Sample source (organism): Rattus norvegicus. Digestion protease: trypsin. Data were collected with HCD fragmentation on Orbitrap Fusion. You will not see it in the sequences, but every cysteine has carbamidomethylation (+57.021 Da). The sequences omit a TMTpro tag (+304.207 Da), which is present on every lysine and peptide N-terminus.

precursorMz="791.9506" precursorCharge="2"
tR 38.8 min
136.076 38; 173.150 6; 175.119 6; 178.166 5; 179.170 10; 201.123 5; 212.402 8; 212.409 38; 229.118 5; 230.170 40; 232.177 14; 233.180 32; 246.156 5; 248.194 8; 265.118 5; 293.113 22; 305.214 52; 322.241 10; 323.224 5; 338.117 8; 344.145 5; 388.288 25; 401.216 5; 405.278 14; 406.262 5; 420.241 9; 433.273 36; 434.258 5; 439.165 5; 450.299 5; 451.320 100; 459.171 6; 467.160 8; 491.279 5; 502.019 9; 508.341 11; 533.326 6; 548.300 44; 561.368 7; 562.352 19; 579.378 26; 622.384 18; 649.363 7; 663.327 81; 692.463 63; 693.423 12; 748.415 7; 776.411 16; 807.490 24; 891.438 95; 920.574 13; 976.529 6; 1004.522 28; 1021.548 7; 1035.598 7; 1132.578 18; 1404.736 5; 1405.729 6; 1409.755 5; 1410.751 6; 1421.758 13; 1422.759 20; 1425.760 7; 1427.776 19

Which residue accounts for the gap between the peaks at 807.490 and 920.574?
With a residue mass of 113.084, leucine or isoleucine (L/I) matches the gap of 113.084.

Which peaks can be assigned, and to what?
- y1, 451.320
- y2, 579.378
- y3, 692.463
- y4, 807.490
- y5, 920.574
- y6, 1035.598
- b1, 433.273
- b2, 548.300
- b3, 663.327
- b4, 776.411
- b5, 891.438
- b6, 1004.522
- b7, 1132.578
- y2-H2O, 561.368
- y2-NH3, 562.352
- a1, 405.278
- a4, 748.415
- a6, 976.529
- int. DL-CO, 201.123
- int. DL, 229.118
- int. DDL, 344.145
- int. DDLD, 459.171
- intact tag, 305.214

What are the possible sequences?
QDDLDLQK [0.99]